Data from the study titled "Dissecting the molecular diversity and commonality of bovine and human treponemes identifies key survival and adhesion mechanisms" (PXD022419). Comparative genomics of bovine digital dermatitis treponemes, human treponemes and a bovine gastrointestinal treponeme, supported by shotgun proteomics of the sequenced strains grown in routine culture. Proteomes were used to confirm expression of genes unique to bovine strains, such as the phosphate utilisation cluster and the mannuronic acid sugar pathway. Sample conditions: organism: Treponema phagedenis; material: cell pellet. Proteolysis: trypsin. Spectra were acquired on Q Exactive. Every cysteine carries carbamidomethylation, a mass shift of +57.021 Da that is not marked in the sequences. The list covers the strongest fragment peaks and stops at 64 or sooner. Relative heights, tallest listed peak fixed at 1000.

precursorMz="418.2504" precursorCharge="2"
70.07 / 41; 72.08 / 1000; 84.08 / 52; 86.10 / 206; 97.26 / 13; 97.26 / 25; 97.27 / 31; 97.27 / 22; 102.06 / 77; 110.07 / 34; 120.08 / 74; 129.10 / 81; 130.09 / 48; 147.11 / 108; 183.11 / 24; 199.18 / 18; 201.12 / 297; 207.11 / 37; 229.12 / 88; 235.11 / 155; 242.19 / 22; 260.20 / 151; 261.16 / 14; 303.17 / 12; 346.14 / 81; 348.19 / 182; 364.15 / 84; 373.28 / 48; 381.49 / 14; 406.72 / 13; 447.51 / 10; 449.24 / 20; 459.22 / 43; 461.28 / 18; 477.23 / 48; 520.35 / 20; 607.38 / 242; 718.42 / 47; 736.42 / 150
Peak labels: y1 = 147.11 | y2 = 260.20 | y3 = 373.28 | y4 = 520.35 | y5 = 607.38 | y6 = 736.42 | b2 = 229.12 | y1-H2O = 129.10 | y1-NH3 = 130.09 | y2-H2O = 242.19 | y6-H2O = 718.42 | a2 = 201.12 | internal SF-CO = 207.11 | internal SF = 235.11 | internal FL = 261.16 | internal ESF-H2O = 346.14 | internal SFL = 348.19 | internal ESF = 364.15 | internal SFLL = 461.28 | internal ESFL = 477.23 | Imm-V = 72.08 | Imm-K-NH3 = 84.08 | Imm-L/I = 86.10 | Imm-E = 102.06 | Imm-F = 120.08
Putative peptide: VESFLLK
Reliability: secure, 99%
Error: +1.4 ppm
Intensity explained: 91%
Backbone bonds with an ion: 6 of 6
Source protein: Endoribonuclease YbeY (ybeY, A0A0B7GTA1)
Location: 24-30
Observed mass: 834.486 Da